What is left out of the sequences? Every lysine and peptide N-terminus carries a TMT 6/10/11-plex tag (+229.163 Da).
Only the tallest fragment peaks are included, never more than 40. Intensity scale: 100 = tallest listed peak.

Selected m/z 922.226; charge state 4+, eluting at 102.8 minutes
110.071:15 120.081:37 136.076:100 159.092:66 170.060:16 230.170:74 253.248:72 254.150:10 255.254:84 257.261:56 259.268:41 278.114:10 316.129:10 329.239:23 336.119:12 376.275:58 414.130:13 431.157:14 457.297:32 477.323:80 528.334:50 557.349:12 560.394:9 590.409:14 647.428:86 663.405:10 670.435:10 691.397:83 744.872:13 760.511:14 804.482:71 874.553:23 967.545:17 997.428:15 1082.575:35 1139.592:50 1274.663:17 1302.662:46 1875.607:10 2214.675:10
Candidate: VQAYLYDGYWEDIGTIEAFYNANLGITK [99%]
Modifications: only the fixed ones; Molecular formula: C167[13C]8H255N35[15N]2O50; Calculated mass: 3684.8758 Da
Interpreted peaks:
  120.081 Imm-F
  136.076 Imm-Y
  159.092 Imm-W
  230.170 whole tag
  278.114 internal YN
  316.129 internal WE
  329.239 b1+
  336.119 internal YDG
  376.275 y1+
  431.157 internal WED
  457.297 b2+
  477.323 y2+
  528.334 b3+
  590.409 y3+
  647.428 y4+
  663.405 a4+
  691.397 b4+
  760.511 y5+
  804.482 b5+
  874.553 y6+
  967.545 b6+
  1082.575 b7+
  1139.592 b8+
  1274.663 a9+
  1302.662 b9+

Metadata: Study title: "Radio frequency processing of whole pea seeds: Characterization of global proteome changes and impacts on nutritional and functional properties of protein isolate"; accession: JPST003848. The origin of the sample is Lathyrus oleraceus subsp. oleraceus. Recorded for this sample: material: seed protein isolate. Proteins were proteolysed with trypsin. Spectra from Q Exactive.